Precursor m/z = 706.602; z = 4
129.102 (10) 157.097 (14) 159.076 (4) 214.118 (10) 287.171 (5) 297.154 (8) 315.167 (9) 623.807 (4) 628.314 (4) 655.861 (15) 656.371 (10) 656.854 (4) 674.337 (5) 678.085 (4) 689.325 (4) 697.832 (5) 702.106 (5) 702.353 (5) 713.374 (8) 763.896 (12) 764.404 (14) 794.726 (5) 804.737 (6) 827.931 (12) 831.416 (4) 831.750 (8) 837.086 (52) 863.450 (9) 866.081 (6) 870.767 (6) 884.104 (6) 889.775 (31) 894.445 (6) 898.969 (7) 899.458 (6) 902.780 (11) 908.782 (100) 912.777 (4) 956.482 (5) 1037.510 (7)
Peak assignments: 908.78 y(25)^3 | 837.09 y(22)^3 | 889.78 y(24)^3 | 655.86 y(11)^2 | 764.40 y(6)-H2O | 157.10 b(2) | 763.90 y(13)^2 | 827.93 y(14)^2 | 214.12 b(3) | 129.10 a(2) | 863.45 y(15)^2 | 315.17 b(4) | 713.37 y(12)^2 | 297.15 b(4)-H2O | 898.97 y(16)^2 | 870.77 y(23)^3 | 894.45 b(9)-H2O | 804.74 y(21)^3 | 956.48 y(17)^2 | 702.11 parent-H2O^4 | 287.17 a(4) | 702.35 parent-NH3^4 | 159.08 int(GT)
Hits:
  VGGTPSREQDAAQTDGLRTTTSYQRK [90%]
Modified residues: none
Calculated mass: 2822.3907 Da
Explained intensity: 78%
Cleavages seen: 12 of 25
Protein match: Synaptopodin-2 (SYNPO2, Q9UMS6)
Species: Homo sapiens
Neutral mass: 2822.379 Da

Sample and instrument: The sample analysed here came from Homo sapiens. Digestion of the proteins employed trypsin. Precursor fragmentation: HCD.